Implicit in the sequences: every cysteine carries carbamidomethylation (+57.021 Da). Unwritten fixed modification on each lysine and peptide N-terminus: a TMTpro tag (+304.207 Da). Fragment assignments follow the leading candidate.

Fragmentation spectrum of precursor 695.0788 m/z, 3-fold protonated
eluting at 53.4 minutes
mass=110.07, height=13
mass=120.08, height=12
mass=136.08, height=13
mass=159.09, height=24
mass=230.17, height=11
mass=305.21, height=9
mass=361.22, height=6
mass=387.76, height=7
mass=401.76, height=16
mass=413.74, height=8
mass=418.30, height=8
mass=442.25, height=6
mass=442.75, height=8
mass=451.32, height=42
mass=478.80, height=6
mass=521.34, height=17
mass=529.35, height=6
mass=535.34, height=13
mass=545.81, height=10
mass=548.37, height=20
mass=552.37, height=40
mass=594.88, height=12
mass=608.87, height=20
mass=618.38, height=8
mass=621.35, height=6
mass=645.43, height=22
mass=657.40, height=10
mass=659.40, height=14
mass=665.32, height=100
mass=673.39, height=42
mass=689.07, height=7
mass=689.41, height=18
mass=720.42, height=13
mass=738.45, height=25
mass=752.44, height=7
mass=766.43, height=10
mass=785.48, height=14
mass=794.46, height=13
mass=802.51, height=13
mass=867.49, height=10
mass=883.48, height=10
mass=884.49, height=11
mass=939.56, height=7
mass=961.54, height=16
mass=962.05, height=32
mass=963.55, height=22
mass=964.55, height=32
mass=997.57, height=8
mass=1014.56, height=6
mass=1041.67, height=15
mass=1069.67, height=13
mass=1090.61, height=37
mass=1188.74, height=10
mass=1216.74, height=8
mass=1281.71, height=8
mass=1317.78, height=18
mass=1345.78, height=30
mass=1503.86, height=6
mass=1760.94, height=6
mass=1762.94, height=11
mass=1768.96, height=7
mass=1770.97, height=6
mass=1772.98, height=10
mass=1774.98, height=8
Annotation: b9++ (673.39) | y1+ (451.32) | y2+ (552.37) | b9+ (1345.78) | y3+ (738.45) | imm. W (159.09) | b8++ (608.87) | parent-H2O+++ isotope (689.41) | a9+ (1317.78) | b4++ (401.76) | a7+ (1041.67) | b4-NH3+ (785.48) | b7+ (1069.67) | b4+ (802.51) | b7++ (535.34) | imm. F (120.08) | y4+ (867.49) | a8+ (1188.74) | b10++ (766.43) | whole tag (305.21) | b8+ (1216.74) | y8+ (1281.71) | b1+ (418.30) | parent-H2O+++ (689.07) | b6-NH3+ (939.56) | y3-NH3++ (361.22) | b6++ (478.80) | y5+ (1014.56)
First choice: IRVEPGLFEWTK
Posterior probability: 0.99
Modified residues: only the fixed ones; Monoisotopic mass: 2082.2123 Da; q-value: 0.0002; Protein: Ubiquitin-associated and SH3 domain-containing protein B (Ubash3b, Q8BGG7)
Apparently also in the isolation window: TSQVYLIVQVPPK [z=3] - y2+ (548.37) | b3+ (621.35) | y3+ (645.43) | b4+ (720.42) | b5+ (883.48)

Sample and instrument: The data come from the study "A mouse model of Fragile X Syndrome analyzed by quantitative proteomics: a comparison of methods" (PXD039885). Biological source: Mus musculus. The sample: material: cerebellum; tmt mix: wild type and Fmr1 knockout. The peptides come from proteins digested with trypsin. Fragmentation by HCD; spectra measured on Orbitrap Eclipse.